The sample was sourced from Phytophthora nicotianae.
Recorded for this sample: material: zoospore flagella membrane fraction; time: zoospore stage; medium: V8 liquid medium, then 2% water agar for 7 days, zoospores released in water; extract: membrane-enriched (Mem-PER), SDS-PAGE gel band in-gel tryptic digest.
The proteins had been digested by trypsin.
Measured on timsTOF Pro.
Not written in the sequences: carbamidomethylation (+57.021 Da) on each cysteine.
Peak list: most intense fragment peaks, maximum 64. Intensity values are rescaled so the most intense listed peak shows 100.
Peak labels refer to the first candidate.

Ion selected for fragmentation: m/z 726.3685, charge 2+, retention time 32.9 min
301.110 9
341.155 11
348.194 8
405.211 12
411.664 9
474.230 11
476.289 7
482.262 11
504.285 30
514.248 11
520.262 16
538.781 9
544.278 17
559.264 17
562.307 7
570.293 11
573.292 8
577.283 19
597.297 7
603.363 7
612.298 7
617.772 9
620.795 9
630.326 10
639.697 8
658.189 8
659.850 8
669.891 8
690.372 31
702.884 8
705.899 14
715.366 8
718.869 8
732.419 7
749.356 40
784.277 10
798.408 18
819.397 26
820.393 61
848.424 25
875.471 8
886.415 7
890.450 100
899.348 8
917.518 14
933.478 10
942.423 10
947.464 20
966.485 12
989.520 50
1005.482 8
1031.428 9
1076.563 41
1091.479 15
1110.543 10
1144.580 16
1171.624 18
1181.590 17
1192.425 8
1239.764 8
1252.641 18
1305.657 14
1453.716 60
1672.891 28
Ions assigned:
y5+: 577.283
y6+ +I: 690.372
y8+ +AE: 890.450
y9+ +V: 989.520
y10+ +S: 1076.563
y10++: 538.781
y11-H2O+: 1171.624
b5-H2O+: 544.278
a3+: 348.194
Match: FDLSVAEIEAETK (high, 99%)
Modified residues: none; Formula: C64H102N14O24; Precursor error: +2.3 ppm; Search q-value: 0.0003; Stretches of unproven order: F1-L3, A6-E7, E9-K13
Likely interfering peptide: VVAAYVVDDLMQK, charge 2, m/z 725.90; its peaks: b5+ 504.285, y6+ 749.356, y7+ 848.424, y10+ 1181.590